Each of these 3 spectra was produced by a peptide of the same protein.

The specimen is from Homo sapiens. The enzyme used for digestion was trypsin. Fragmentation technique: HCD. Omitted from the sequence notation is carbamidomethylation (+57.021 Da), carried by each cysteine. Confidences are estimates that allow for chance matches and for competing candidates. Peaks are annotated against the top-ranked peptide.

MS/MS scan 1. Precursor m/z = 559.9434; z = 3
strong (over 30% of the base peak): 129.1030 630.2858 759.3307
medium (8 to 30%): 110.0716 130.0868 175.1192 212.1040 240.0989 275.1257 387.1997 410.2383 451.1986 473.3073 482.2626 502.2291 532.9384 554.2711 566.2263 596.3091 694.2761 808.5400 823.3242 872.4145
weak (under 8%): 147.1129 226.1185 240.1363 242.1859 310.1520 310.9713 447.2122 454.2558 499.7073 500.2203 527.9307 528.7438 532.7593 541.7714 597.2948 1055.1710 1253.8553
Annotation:
175.1192,y(1) +R
451.1986,y(3) +M(ox)E
566.2263,y(4) +D
694.2761,y(5) +Q
823.3242,y(6) +E
532.7593,y(8) 2+ +KL
387.1997,y(3)-CH4SO
502.2291,y(4)-CH4SO
630.2858,y(5)-CH4SO
759.3307,y(6)-CH4SO
872.4145,y(7)-CH4SO
240.0989,b(2)-H2O
482.2626,b(4)-NH3
596.3091,b(5)-H2O
597.2948,b(5)-NH3
554.2711,p-NH3 3+
ID: QEKIDKLEQDM(ox)ER
Reliability: firm

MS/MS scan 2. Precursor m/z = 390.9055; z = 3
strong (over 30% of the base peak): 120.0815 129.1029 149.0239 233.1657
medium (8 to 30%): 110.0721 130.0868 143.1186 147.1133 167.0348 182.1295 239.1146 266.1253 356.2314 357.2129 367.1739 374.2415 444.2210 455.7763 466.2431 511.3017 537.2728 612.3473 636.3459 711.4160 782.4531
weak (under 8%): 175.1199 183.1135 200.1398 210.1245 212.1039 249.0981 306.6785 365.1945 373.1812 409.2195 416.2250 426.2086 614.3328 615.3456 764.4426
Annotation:
147.1133,y(1) +K
374.2415,y(3) +QV
511.3017,y(4) +H
612.3473,y(5) +T
306.6785,y(5) 2+
711.4160,y(6) +V
782.4531,y(7) +A
455.7763,y(8) 2+ +K
129.1029,y(1)-H2O
130.0868,y(1)-NH3
356.2314,y(3)-H2O
357.2129,y(3)-NH3
764.4426,y(7)-H2O
233.1657,a(2)
200.1398,internal-KA
239.1146,internal-TH
266.1253,internal-HQ
365.1945,internal-HQV
367.1739,internal-THQ
409.2195,internal-AVTH
466.2431,internal-VTHQ
110.0721,H immonium
120.0815,F immonium
ID: FIKAVTHQVK
Reliability: firm

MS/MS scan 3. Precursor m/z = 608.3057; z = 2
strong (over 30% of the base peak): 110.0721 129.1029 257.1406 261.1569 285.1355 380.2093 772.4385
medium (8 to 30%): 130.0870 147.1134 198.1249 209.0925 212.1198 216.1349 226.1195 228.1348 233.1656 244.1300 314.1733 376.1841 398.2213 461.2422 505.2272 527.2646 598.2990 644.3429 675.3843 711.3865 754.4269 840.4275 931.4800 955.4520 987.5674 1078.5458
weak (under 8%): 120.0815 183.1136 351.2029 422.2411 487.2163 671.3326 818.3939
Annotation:
147.1134,y(1) +K
261.1569,y(2) +N
376.1841,y(3) +N(deam)
505.2272,y(4) +E
818.3939,y(7) +EAI
931.4800,y(8) +L
1078.5458,y(9) +F
285.1355,b(2) +HF
398.2213,b(3) +L
527.2646,b(4) +E
598.2990,b(5) +A
711.3865,b(6) +I
840.4275,b(7) +E
955.4520,b(8) +N(deam)
129.1029,y(1)-H2O
130.0870,y(1)-NH3
244.1300,y(2)-NH3
487.2163,y(4)-H2O
671.3326,y(6)-H2O
380.2093,b(3)-H2O
257.1406,a(2)
314.1733,internal-LEA
461.2422,internal-FLEA
110.0721,H immonium
120.0815,F immonium
ID: HFLEAIEN(deam)NK
Reliability: firm
Likely co-fragmented peptide: LNSKPPNIGFK (2+), giving b(2) 228.1348, y(3) 351.2029, y(6) 675.3843, y(7) 772.4385, y(9) 987.5674

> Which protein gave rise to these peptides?
Zinc finger CCCH domain-containing protein 15 (ZC3H15, Q8WU90).

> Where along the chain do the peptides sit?
FIKAVTHQVK (42-51), HFLEAIENNK (182-191), QEKIDKLEQDMER (264-276).

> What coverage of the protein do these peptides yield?
8% of the protein: 33 of 426 residues.